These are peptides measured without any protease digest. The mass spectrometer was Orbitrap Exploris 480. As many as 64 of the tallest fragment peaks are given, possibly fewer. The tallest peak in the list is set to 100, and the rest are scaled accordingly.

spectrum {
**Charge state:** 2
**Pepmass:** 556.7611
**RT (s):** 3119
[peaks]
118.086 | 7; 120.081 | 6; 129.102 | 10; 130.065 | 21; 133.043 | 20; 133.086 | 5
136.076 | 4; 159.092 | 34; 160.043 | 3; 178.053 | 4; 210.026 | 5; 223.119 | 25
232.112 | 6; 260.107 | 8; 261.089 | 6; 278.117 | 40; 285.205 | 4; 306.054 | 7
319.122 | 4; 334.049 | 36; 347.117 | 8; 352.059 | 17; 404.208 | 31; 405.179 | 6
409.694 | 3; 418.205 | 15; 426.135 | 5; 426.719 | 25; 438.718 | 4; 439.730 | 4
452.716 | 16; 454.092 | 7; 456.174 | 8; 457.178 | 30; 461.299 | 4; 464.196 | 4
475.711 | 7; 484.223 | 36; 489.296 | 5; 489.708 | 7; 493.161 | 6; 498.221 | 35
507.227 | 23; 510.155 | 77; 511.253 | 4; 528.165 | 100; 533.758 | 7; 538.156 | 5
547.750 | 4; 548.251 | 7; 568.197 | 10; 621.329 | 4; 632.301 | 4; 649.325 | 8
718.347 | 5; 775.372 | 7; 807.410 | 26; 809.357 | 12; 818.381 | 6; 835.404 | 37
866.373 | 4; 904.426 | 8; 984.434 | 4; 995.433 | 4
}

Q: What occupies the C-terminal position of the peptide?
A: Valine (V).

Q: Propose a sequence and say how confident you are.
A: {"KRGFC(+57.02)WC(+57.02)V": "confident"}

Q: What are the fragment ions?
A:
* 278.117 = y2+
* 835.404 = b6+
* 498.221 = b7++
* 159.092 = imm W
* 807.410 = a6+
* 133.043 = imm C(cam)
* 418.205 = b6++
* 260.107 = y2-H2O+
* 649.325 = b5+
* 118.086 = y1+
* 548.251 = precursor-NH3++
* 489.708 = b7-NH3++
* 120.081 = imm F
* 818.381 = b6-NH3+
* 489.296 = b4+
* 547.750 = precursor-H2O++
* 464.196 = y3+
* 995.433 = b7+
* 632.301 = b5-NH3+
* 621.329 = a5+
* 285.205 = b2+
* 461.299 = a4+
* 409.694 = b6-NH3++

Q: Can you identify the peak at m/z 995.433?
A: m/z 995.433 corresponds to b7+, i.e. the first 7 residues (KRGFCWC), charge 1+.

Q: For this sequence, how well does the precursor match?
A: The m/z should be 556.7600 in theory, so the error is +1.9 ppm.

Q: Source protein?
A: Insulin-like growth factor-binding protein 3 (IGFBP3, P17936), residues 258 to 265.